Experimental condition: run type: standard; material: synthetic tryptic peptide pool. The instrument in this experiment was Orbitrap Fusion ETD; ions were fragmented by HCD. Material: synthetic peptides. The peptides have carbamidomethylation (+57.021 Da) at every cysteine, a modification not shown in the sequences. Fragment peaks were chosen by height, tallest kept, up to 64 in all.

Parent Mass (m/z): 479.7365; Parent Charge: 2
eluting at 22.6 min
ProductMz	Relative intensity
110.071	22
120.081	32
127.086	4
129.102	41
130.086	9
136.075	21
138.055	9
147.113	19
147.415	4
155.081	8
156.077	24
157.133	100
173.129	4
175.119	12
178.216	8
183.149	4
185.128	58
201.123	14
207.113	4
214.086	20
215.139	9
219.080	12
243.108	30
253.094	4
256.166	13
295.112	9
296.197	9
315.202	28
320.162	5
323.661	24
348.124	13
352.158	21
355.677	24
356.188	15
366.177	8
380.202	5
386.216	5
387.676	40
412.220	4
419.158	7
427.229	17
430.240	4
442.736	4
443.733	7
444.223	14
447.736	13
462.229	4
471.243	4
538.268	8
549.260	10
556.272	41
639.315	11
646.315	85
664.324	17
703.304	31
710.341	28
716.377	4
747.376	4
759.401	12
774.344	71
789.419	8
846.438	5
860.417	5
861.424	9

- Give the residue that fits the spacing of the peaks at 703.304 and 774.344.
  Gap 71.040: alanine (A), residue mass 71.037.

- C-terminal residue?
  H (histidine).

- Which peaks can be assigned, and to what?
  y1 at 156.077; y2 at 243.108; y3 at 356.188; y4 at 427.229; y5 at 556.272; y6 at 703.304; y6++ at 352.158; y7 at 774.344; y7++ at 387.676; b2 at 185.128; b3 at 256.166; y6-CH4SO at 639.315; y6-CH4SO++ at 320.162; y7-CH4SO at 710.341; y7-CH4SO++ at 355.677; a2 at 157.133; p-CH4SO++ at 447.736; int(LS-CO) at 173.129; int(LS) at 201.123; int(AM[Oxidation]) at 219.080; int(AM[Oxidation]E) at 348.124; int(AM[Oxidation]EA) at 419.158; imm(H) at 110.071

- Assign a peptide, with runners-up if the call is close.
    ALAM[Oxidation]EALSH [0.99]

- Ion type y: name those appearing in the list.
  y1, y2, y3, y4, y5, y6 and y7.